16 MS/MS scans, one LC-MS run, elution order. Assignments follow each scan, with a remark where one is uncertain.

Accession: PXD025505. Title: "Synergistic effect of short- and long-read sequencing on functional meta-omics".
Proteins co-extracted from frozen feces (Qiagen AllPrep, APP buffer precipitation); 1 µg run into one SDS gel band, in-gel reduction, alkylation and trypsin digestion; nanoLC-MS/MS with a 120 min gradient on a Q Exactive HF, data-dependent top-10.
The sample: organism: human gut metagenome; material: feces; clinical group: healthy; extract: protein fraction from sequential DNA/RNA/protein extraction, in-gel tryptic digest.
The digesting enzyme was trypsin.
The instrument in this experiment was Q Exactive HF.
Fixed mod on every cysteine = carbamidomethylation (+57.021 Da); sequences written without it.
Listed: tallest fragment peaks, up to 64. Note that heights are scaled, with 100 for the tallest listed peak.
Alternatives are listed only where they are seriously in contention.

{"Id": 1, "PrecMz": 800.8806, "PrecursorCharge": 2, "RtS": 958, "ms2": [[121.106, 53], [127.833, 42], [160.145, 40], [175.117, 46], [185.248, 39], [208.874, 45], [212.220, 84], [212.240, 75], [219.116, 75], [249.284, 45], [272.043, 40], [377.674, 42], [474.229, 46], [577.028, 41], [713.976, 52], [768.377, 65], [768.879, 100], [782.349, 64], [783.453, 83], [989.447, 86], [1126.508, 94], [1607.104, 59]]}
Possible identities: {"M[Oxidation]VVQHNMQAANANR via the M+1 peak": "likely, 65%"}
Labelled peaks: precursor-CH4SO++ 13C 768.879, b10 1126.508, y9 989.447, a2 219.116, precursor-CH4SO++ 768.377, y1 175.117, b4 474.229

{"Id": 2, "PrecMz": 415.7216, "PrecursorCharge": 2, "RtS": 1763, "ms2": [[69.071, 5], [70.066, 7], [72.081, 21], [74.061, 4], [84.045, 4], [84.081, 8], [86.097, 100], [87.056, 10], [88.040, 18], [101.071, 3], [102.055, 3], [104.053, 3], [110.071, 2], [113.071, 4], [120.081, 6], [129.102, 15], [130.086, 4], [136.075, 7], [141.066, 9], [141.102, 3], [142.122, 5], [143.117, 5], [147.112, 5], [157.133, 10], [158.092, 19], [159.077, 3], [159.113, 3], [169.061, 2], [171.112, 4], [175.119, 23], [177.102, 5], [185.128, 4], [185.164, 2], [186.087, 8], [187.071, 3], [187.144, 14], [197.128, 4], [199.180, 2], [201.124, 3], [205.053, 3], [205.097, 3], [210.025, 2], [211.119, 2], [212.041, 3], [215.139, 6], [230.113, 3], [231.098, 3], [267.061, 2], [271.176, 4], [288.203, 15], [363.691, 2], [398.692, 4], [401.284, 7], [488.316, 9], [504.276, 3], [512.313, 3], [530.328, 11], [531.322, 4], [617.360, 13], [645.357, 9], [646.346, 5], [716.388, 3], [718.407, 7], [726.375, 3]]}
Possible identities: {"NADELLR": "probable, 95%"}
Modifications: none
Monoisotopic mass: 829.4294 Da
Mass error: -0.9 ppm
Labelled peaks: imm(L/I) 86.097, y1 175.119, a2 158.092, imm(D) 88.040, y2 288.203, y4 530.328, a1 87.056, y5 645.357, b2 186.087, y3 401.284, y2-NH3 271.176, imm(E-H2O) 84.045, imm(E) 102.055, y4-H2O 512.313, y6 716.388, internal-AD-CO 159.077, internal-AD 187.071, b2-NH3 169.061

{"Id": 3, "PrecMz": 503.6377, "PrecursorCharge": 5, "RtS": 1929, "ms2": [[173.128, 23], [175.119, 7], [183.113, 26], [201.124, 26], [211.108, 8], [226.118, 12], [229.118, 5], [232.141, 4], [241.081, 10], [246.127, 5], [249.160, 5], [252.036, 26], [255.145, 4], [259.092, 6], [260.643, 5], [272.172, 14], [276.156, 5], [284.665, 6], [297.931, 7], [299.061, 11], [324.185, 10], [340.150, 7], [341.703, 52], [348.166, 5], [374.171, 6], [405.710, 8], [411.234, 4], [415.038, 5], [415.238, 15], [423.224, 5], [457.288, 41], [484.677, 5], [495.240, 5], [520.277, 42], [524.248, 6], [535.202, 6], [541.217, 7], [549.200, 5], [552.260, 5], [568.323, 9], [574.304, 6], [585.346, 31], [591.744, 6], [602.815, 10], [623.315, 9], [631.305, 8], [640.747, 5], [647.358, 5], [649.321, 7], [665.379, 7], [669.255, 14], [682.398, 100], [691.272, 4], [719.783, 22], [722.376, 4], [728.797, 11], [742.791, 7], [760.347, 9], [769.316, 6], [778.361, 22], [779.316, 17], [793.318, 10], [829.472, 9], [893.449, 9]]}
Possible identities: {"VTGCNTEHHCIGGGGFFPQGKPR via the M+1 peak": "probable, 90%"}
Modifications: only the fixed ones
Monoisotopic mass: 2512.1488 Da
Labelled peaks: y6 682.398, y6++ 341.703, y4 457.288, y5 585.346, b2-H2O 183.113, b2 201.124, a2 173.128, y7++ 415.238, y2 272.172, internal-PQ 226.118, y12++ 602.815, y5-NH3 568.323, y7 829.472, y6-NH3 665.379, y1 175.119, b15++ 769.316, y11++ 574.304, y5-NH3++ 284.665, y2-NH3 255.145, internal-PQGK 411.234

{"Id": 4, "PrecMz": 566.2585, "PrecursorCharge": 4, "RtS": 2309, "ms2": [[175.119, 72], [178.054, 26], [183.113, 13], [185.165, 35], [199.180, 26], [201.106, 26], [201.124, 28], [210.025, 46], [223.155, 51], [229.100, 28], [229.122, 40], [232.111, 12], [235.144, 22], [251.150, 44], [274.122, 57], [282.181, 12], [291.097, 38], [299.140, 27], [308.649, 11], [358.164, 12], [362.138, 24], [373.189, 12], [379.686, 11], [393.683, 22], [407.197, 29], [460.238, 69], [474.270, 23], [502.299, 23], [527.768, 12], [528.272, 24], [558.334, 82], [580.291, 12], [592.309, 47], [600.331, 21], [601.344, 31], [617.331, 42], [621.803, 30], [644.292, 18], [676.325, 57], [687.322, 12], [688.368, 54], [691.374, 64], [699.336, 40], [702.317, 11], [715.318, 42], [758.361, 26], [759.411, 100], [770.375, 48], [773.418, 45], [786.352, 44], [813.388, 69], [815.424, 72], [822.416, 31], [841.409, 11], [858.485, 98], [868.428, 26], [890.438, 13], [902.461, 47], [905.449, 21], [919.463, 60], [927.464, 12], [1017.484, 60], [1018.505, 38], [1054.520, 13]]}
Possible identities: {"TERPCAAACGMGAIHSDELGR via the M+3 peak": "probable, 90%"}
Modifications: only the fixed ones
Monoisotopic mass: 2257.9991 Da
Labelled peaks: y1 175.119, y7 813.388, y6 676.325, b7 786.352, b6 715.318, y4-NH3++ 229.122, y12++ 621.803, y7++ 407.197, a7 758.361, y10++ 13C 528.272, y4 474.270, b7++ 393.683, b5 644.292, y10 1054.520, a6 687.322, y10++ 527.768, internal-MGAI 373.189, b6++ 358.164

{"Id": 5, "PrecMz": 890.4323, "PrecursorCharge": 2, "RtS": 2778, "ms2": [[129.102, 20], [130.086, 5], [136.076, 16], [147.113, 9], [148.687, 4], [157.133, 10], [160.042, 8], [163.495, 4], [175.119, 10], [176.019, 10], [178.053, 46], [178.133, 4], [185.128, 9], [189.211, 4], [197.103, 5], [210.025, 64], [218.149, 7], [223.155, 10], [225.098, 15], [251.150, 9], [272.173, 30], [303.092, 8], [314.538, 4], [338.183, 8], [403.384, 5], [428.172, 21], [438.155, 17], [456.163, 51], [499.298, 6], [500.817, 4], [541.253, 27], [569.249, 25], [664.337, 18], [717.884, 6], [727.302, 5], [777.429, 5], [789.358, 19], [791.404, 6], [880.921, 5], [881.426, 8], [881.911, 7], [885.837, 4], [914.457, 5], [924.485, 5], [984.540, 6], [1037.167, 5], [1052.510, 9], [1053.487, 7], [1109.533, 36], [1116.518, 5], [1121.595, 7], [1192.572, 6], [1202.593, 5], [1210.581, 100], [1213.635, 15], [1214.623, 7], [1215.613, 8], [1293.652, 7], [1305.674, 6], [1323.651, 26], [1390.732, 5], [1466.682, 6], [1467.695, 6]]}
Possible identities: {"ALQ[Deamidated]CGTSHFLGQNFAK": "possible, 55%", "ALQCGTSHFLGQNFAK via the M+1 peak": "unlikely, 35%"}
Labelled peaks, assuming the first: y1-H2O 129.102, y14-H2O++ 789.358, y6 664.337, a2 157.133, y1 147.113, b2 185.128, precursor-H2O++ 881.426, y2 218.149, precursor-NH3++ 881.911, y13 13C 1467.695, y13 1466.682, y8 924.485, b10 1116.518, y7 777.429, y1-NH3 130.086

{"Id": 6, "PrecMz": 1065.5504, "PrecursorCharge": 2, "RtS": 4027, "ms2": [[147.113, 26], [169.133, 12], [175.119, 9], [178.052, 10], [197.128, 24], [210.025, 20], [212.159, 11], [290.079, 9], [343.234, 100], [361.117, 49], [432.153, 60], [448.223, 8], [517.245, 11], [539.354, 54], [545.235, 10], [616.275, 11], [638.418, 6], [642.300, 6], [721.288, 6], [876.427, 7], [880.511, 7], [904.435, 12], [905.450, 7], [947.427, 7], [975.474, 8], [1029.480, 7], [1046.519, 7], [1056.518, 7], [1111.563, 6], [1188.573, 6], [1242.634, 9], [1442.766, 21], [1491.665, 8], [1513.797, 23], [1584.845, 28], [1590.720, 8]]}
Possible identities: {"CEAAIAAGKFDDEIVPVPVK via the M+1 peak": "confident, 99%"}
Modifications: only the fixed ones
Monoisotopic mass: 2128.0874 Da
Labelled peaks: y3 343.234, b4 432.153, y5 539.354, b3 361.117, y15 1584.845, y1 147.113, internal-VP 197.128, y14 1513.797, y13 1442.766, internal-VP-CO 169.133, a5 517.245, b6 616.275, b5 545.235, b2 290.079, b15 1590.720, b14 1491.665, precursor-NH3++ 1056.518, y6 638.418

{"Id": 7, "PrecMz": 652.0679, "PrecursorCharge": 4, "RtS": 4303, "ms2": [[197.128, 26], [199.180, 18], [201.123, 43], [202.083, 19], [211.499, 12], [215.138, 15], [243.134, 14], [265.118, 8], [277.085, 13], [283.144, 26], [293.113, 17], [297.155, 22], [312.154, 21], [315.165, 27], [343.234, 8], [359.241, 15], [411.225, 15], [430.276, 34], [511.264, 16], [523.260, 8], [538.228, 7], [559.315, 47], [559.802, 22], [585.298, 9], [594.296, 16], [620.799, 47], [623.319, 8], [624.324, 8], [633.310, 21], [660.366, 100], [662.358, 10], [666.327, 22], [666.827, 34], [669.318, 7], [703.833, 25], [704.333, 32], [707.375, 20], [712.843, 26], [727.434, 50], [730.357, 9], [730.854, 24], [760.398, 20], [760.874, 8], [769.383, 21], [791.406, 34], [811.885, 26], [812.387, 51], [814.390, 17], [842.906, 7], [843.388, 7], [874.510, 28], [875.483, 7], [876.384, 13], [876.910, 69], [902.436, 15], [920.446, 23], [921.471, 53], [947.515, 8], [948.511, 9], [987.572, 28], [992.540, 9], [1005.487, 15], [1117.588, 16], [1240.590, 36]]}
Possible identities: {"YEIHRDPTLDPSLM[Oxidation]EMTEAALR via the M+1 peak": "confident, 99%"}
Modifications: oxidation on M14
Monoisotopic mass: 2603.2360 Da
Labelled peaks: y6 660.366, b10++ 620.799, y5 559.315, b10 1240.590, y7 791.406, y4 430.276, b12-NH3++ 704.333, b12++ 712.843, b12-H2O++ 703.833, y8 920.446, b13++ 769.383, b6 814.390, b2 293.113, y3 359.241, y8-H2O 902.436, a2 265.118, b13-NH3++ 760.874, b11++ 669.318, b14++ 842.906

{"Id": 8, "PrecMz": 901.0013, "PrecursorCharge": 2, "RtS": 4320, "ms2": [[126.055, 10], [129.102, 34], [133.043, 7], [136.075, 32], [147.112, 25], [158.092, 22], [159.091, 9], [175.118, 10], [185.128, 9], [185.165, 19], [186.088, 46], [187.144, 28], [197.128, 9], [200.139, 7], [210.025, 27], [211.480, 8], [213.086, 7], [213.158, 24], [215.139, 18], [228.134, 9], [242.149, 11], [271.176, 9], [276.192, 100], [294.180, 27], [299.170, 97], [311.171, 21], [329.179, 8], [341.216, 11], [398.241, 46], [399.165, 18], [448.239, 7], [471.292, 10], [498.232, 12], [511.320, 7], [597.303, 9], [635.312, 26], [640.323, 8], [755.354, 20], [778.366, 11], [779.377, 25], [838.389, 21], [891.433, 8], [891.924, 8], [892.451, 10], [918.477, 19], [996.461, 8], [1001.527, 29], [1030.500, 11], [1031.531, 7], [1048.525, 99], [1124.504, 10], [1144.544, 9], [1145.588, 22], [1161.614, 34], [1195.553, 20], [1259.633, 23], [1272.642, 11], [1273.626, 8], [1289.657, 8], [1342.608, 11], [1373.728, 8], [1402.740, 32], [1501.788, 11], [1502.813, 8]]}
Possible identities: {"NAIVLQLPIGKEDDFK via the M+1 peak": "confident, 99%"}
Modifications: none
Monoisotopic mass: 1798.9829 Da
Labelled peaks: y9 1048.525, b3 299.170, b4 398.241, b2 186.088, y1-H2O 129.102, y10 1161.614, y12 1402.740, y2 294.180, y1 147.112, a2 158.092, y7 838.389, internal-VLQ 341.216, y11-NH3 1272.642, y9-H2O 1030.500, a3 271.176, y11 1289.657, internal-PIGKED 640.323, b5 511.320

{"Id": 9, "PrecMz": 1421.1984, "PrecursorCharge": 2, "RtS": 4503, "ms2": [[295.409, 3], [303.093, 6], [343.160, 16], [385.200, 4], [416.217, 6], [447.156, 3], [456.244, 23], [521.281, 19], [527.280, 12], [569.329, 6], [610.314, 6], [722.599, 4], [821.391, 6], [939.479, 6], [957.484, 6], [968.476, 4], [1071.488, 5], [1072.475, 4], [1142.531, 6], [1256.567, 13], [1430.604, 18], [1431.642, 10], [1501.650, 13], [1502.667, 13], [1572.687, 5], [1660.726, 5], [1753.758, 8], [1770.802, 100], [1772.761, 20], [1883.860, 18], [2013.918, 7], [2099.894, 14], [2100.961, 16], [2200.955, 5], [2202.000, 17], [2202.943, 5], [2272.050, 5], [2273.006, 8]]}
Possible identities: {"IADGVIATSELPTAASSNASYANDAFQR via the M+1 peak": "probable, 90%"}
Modifications: none
Monoisotopic mass: 2839.3624 Da
Labelled peaks: y17 1770.802, b5 456.244, y4 521.281, y13 1430.604, y18 1883.860, internal-ADGV 343.160, y11 1256.567, y14 1501.650, y17-NH3 1753.758, y10 1142.531, b10 957.484, b6 569.329, b10-H2O 939.479, y7 821.391, y15 1572.687, y9 1071.488, y22 2272.050

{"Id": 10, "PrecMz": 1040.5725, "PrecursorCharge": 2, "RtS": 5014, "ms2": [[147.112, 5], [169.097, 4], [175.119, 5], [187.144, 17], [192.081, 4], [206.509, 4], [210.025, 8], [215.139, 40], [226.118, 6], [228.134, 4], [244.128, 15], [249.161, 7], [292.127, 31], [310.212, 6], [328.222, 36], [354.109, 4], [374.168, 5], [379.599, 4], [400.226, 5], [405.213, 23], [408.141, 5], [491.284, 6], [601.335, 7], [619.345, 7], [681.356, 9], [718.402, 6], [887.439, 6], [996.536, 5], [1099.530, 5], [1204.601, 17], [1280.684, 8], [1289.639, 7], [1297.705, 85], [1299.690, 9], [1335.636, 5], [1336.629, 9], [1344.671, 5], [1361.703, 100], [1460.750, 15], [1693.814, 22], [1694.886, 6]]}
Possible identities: {"TLLYQVPGGM[Oxidation]LSNLTSQLK via the M+1 peak": "likely, 75%", "TLLYQVP[Oxidation]GGMLSNLTSQLK via the M+1 peak": "unlikely, 10%"}
Labelled peaks, assuming the first: y13 1361.703, y13-CH4SO 1297.705, b2 215.139, b3 328.222, internal-YQ 292.127, internal-LYQ 405.213, a2 187.144, y14 1460.750, y13++ 681.356, b5-H2O 601.335, b5 619.345, b6 718.402, b3-H2O 310.212, b4 491.284, y13-NH3 1344.671, y1 147.112, internal-QV 228.134

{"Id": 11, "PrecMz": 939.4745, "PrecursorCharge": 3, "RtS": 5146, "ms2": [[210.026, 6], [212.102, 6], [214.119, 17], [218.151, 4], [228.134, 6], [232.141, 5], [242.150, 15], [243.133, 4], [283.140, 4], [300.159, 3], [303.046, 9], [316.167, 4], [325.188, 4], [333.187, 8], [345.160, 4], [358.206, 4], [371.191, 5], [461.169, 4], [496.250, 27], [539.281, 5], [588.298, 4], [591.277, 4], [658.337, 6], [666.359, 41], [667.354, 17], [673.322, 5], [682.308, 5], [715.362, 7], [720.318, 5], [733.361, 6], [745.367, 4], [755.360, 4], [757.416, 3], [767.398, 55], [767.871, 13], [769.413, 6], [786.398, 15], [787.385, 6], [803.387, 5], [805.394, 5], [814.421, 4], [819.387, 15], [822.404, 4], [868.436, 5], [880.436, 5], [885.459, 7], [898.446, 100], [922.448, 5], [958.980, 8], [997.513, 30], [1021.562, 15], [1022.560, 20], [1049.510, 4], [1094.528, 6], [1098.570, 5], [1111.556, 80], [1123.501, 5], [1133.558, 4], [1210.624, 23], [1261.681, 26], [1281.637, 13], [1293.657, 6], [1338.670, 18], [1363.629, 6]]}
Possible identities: {"AGLEGYEVGKETELGAVNVMTGIYTGR via the M+2 peak": "confident, 99%"}
Modifications: none
Monoisotopic mass: 2813.3906 Da
Labelled peaks: y8 898.446, y10 1111.556, y7 767.398, y6 666.359, y9 997.513, y4 496.250, y11 1210.624, y13 1338.670, internal-VN 214.119, b8 819.387, b3 242.150, y3 333.187, b19++ 958.980, internal-GAV 228.134, y10-NH3 1094.528, b13 1363.629, b13-H2O++ 673.322, y8-H2O 880.436, y2 232.141, b7 720.318, b4 371.191, b11 1133.558, internal-NVM 345.160, b6 591.277, internal-LE 243.133

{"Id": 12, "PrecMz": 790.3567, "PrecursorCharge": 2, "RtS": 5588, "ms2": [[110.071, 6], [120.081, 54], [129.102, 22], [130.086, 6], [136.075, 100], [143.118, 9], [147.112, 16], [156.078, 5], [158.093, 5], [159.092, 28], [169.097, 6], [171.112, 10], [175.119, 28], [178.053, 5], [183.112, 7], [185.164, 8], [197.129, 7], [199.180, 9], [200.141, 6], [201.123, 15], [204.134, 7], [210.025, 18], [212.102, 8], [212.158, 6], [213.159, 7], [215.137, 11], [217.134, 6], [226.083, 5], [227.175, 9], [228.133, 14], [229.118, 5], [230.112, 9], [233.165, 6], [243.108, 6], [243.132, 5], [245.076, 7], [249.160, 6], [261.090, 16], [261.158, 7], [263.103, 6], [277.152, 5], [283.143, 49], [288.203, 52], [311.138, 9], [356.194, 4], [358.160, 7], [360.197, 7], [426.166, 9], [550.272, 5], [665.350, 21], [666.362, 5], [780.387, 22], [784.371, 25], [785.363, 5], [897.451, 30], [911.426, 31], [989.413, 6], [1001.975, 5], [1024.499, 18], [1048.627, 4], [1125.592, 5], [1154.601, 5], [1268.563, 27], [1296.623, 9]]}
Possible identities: {"YFDELMDVYDLR via the M+1 peak": "confident, 99%"}
Modifications: none
Monoisotopic mass: 1577.7072 Da
Labelled peaks: imm(Y) 136.075, imm(F) 120.081, y2 288.203, a2 283.143, y7 911.426, y1 175.119, y10 1268.563, y6 780.387, y5 665.350, y8 1024.499, internal-DL-CO 201.123, internal-EL-CO 215.137, b2 311.138, b3 426.166, internal-DEL 358.160, internal-DE 245.076, internal-FD 263.103, y1-NH3 158.093, internal-EL 243.132, internal-DL 229.118

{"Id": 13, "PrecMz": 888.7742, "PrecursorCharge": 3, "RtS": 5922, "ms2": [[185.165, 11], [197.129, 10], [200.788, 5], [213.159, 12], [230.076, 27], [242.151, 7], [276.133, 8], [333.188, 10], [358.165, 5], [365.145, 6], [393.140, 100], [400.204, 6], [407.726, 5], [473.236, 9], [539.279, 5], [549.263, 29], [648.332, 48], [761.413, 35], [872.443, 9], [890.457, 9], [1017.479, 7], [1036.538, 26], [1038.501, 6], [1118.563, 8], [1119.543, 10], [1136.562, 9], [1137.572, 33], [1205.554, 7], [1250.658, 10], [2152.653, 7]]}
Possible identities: {"NDYVPVFESSSSTLTFQIVTDSAR via the M+1 peak": "probable, 90%"}
Modifications: none
Monoisotopic mass: 2662.2762 Da
Labelled peaks: b3 393.140, y6 648.332, y7 761.413, y10 1137.572, y5 549.263, b2 230.076, y9 1036.538, internal-IV 213.159, internal-IV-CO 185.165, internal-VP 197.129, y3 333.188, y11 1250.658, y8-NH3 872.443, internal-PVFE 473.236, internal-FQ 276.133, internal-QI 242.151, a3 365.145

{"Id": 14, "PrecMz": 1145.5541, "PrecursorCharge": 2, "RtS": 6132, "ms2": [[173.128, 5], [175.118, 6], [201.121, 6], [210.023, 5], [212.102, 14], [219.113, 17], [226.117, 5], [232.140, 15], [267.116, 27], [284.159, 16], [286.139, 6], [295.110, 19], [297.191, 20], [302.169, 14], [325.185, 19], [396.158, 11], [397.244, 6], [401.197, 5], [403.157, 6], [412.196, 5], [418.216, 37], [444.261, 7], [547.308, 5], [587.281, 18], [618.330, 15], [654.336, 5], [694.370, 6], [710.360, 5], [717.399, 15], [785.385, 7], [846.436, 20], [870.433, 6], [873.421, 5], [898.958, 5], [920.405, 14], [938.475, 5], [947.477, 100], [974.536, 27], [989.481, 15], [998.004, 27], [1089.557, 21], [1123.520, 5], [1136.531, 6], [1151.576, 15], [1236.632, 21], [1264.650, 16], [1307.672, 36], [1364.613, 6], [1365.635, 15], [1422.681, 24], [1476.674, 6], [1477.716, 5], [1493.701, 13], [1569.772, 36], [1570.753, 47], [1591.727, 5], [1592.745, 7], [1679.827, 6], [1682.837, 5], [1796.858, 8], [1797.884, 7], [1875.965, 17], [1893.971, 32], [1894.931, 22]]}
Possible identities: {"YMTPGGIFDAFDKEVTVWGR via the M+1 peak": "confident, 99%"}
Modifications: none
Monoisotopic mass: 2288.0936 Da
Labelled peaks: y17++ 947.477, y3 418.216, y13 1569.772, y11 1307.672, y17 1893.971, y8 974.536, a2 267.116, y18++ 998.004, y12 1422.681, y10 1236.632, y9 1089.557, y7 846.436, internal-PGGI 325.185, b2 295.110, internal-PGGIFD 587.281, y17-H2O 1875.965, internal-AF 219.113, y5 618.330, y18-NH3++ 989.481, y6 717.399, y2 232.140, internal-PGG 212.102, b3 396.158, y13++ 785.385, y15++ 870.433, precursor-NH3++ 1136.531, y1 175.118, internal-VT 201.121, internal-VT-CO 173.128, y3-NH3 401.197, y16++ 898.958, y14 1682.837, y11++ 654.336, y17-H2O++ 938.475

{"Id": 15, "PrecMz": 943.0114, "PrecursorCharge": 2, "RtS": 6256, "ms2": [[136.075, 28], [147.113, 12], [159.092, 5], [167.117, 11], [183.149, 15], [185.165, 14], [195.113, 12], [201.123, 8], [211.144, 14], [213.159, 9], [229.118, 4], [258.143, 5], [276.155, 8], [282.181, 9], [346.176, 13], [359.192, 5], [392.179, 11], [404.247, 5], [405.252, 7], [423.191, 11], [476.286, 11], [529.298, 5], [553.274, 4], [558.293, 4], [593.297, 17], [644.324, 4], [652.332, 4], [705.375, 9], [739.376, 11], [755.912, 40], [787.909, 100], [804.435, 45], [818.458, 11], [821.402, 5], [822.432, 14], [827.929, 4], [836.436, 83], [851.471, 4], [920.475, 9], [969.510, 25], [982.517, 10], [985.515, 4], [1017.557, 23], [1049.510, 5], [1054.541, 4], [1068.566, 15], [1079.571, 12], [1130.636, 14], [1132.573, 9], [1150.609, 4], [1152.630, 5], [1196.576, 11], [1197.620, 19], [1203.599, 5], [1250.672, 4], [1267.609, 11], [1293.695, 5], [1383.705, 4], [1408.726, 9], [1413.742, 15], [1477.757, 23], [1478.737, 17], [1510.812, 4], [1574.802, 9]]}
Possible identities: {"LVPPPLEFAVLDAVM[Oxidation]EK via the M+1 peak": "confident, 99%"}
Modifications: oxidation on M15
Monoisotopic mass: 1883.0114 Da
Labelled peaks: y14++ 787.909, y15++ 836.436, y15-CH4SO++ 804.435, y14-CH4SO++ 755.912, y13 1477.757, y5 593.297, a2 185.165, y1 147.113, y3 423.191, y13++ 739.376, y14 1574.802, b2 213.159, y8 920.475, y2 276.155, internal-PPPL 405.252, y5-CH4SO 529.298, y7 821.402, y3-CH4SO 359.192, y2-H2O 258.143, y15-NH3++ 827.929, y14-CH4SO 1510.812, internal-PLEFA 558.293, y6-CH4SO 644.324

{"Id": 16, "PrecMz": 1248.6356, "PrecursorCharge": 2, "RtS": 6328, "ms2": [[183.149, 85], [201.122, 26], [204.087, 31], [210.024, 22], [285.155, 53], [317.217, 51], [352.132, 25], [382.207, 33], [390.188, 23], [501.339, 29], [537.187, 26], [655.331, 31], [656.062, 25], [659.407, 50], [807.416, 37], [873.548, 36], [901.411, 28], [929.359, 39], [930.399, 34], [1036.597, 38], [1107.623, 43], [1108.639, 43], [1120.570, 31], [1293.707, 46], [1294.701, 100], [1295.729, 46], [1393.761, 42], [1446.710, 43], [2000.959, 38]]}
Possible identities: {"GVQPICFDN[Deamidated]AVWAYTLGTAIAVK via the M+1 peak": "probable, 90%"}
Modifications: deamidation on N9
Monoisotopic mass: 2494.2566 Da
Labelled peaks: y12 13C 1294.701, b3 285.155, y3 317.217, y7 659.407, y12 1293.707, y11 1107.623, y10 1036.597, y18 2000.959, y9 873.548, b4 382.207, b6 655.331, y5 501.339